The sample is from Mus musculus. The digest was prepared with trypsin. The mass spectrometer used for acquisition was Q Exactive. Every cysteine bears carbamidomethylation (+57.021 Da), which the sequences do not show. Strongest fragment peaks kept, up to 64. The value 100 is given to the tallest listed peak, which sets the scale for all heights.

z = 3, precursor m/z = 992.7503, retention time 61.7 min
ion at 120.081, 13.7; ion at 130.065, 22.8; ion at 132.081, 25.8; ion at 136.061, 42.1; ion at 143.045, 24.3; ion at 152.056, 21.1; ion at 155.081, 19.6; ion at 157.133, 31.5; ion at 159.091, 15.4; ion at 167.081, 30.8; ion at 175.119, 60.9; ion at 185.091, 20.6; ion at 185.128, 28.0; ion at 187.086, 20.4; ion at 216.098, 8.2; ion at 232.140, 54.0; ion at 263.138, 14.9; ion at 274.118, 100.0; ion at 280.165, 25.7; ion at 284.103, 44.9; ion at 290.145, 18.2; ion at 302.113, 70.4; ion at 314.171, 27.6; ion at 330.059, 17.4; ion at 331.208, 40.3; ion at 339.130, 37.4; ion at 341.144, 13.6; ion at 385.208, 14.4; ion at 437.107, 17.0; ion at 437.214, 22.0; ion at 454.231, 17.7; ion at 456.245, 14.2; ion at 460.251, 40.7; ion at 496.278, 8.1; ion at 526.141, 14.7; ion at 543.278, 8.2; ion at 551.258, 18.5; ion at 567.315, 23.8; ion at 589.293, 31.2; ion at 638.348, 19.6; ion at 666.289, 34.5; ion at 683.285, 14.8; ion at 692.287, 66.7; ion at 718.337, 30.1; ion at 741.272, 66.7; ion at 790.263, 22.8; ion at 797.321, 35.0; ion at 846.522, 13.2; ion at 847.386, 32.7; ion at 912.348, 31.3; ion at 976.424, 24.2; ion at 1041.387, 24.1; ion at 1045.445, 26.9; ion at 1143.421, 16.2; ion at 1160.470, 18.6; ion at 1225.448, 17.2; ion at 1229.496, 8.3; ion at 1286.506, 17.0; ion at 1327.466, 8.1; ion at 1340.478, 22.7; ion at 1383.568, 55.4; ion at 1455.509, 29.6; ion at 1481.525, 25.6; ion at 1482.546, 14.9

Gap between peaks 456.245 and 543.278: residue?
Delta = 87.033; match: serine (S) (residue mass 87.032).

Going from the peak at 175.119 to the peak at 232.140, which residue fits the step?
Gap: 57.021 | Match: glycine (G) | Residue mass: 57.021

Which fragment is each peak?
157.133 = a_2, 175.119 = y_1, 185.128 = b_2, 232.140 = y_2, 314.171 = b_3, 331.208 = y_3, 385.208 = b_4, 437.107 = int. PGS(ph)D, 456.245 = b_5, 460.251 = y_4, 543.278 = b_6, 589.293 = y_5, 638.348 = b_7-H2O, 718.337 = y_6, 741.272 = y_13-H3PO4^2, 790.263 = y_13^2, 847.386 = y_7, 976.424 = y_8, 1045.445 = y_9-H3PO4, 1143.421 = y_9, 1160.470 = y_10-H3PO4, 1327.466 = y_11-H3PO4

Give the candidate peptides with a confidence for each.
ALEAASLSQQTPSLPGS(ph)DS(ph)EEEEEVGR
Match probability: 0.98

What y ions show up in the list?
y1, y2, y3, y4, y5, y6, y7, y8, y9 and y13.

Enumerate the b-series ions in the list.
b2, b3, b4, b5 and b6.

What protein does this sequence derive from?
Ribosomal RNA-processing protein 8 (Rrp8, Q9DB85), residues 46 to 72.